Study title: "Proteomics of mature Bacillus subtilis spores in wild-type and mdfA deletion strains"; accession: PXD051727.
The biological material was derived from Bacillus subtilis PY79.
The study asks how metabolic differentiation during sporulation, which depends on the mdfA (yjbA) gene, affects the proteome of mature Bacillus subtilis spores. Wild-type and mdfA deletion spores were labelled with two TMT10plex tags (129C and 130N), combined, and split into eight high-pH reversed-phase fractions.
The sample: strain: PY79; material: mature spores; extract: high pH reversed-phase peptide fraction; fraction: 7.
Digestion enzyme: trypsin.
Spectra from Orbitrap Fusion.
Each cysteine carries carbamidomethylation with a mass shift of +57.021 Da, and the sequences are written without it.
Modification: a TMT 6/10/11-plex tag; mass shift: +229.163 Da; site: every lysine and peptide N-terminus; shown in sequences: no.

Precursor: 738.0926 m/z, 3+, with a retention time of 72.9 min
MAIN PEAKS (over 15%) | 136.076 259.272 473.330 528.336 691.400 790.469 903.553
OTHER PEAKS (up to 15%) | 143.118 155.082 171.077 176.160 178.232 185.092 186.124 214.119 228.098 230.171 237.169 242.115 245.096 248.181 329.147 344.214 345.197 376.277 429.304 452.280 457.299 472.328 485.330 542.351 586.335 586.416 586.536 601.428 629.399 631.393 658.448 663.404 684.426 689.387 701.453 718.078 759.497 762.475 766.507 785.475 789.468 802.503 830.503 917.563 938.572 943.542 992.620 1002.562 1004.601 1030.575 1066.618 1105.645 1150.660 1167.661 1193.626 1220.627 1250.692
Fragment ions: y1+ = 376.277, y2+ = 473.330, y2++ = 237.169, y3+ = 586.416, y5+ = 830.503, b3+ = 485.330, b4+ = 542.351, b5+ = 689.387, y5-CH4SO+ = 766.507, intact tag = 230.171
Assignment: AIAGM[+15.9949]VNVGVPGAPM[+15.9949]LPK - 90%
Calculated monoisotopic mass: 2211.2525 Da
Matched intensity: 29%
Bonds covered: 7 of 17
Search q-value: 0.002
Protein match: NAD-dependent malic enzyme 3 (malS, O34389)
Protein positions: 498-515
Observed mass: 2211.256 Da
Residues whose order the peaks leave open: A1-A3, V6-A13, P14-M15